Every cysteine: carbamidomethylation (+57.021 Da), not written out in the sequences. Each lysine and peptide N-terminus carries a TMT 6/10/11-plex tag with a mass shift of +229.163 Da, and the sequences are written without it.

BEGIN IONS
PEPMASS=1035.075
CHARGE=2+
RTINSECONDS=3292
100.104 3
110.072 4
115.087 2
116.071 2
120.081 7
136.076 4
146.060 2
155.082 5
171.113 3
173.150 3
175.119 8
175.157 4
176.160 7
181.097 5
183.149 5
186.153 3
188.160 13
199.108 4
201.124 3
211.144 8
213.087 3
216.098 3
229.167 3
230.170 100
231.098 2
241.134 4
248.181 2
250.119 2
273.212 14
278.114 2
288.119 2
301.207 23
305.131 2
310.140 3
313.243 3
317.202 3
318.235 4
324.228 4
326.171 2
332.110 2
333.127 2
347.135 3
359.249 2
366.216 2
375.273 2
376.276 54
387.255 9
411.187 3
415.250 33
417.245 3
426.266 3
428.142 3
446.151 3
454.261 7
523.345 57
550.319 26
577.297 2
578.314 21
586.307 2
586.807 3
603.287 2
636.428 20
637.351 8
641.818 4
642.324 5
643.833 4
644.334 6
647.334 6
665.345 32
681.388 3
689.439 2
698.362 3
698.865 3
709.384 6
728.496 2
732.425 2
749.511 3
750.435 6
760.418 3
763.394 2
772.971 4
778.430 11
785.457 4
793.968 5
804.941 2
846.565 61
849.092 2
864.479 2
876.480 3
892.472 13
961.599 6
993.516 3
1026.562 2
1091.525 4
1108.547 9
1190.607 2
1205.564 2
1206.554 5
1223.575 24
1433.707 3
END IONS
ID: ANYSLNTDDPLIFK
Match probability: 0.99
Next best: none close
Modifications: only the fixed ones
Molecular formula: C89[13C]8H151N19[15N]2O28
Calculated monoisotopic mass: 2068.1247 Da
Share of listed intensity explained: 76%
Bonds covered: 13 of 13
Protein: Adenosine deaminase (Ada, P03958)
Order taken from the database: none
Fragment annotation: {"120.081": "imm F", "136.076": "imm Y", "183.149": "internal PL-CO", "201.124": "internal SL", "211.144": "internal PL", "213.087": "internal DP", "216.098": "internal NT", "230.170": "tag ion", "250.119": "internal NY-CO", "273.212": "a1", "278.114": "internal NY", "301.207": "b1", "324.228": "internal PLI", "326.171": "internal DPL", "332.110": "internal TDD", "359.249": "y1-NH3", "376.276": "y1", "387.255": "a2", "415.250": "b2", "446.151": "internal NTDD", "523.345": "y2", "550.319": "a3", "578.314": "b3", "636.428": "y3", "637.351": "y9-H2O²⁺", "647.334": "b4-H2O", "665.345": "b4", "749.511": "y4", "750.435": "a5", "760.418": "b5-H2O", "778.430": "b5", "846.565": "y5", "864.479": "a6", "892.472": "b6", "961.599": "y6", "993.516": "b7", "1026.562": "p-NH3²⁺", "1091.525": "b8-NH3", "1108.547": "b8", "1205.564": "b9-H2O", "1206.554": "b9-NH3", "1223.575": "b9", "1433.707": "b11"}

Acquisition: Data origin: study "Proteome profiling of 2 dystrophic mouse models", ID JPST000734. The sample was taken from Mus musculus. Sample conditions: strain: C57BL/6 background; material: tibialis anterior muscle; health: mixed: healthy and Duchenne muscular dystrophy models; time: 16 weeks of age; multiplexed genotypes: wild type, mdx, mdx52 (3 mice each); fraction: IEF fraction 30. The protein sample was treated with trypsin for digestion. Instrument: Q Exactive, HCD.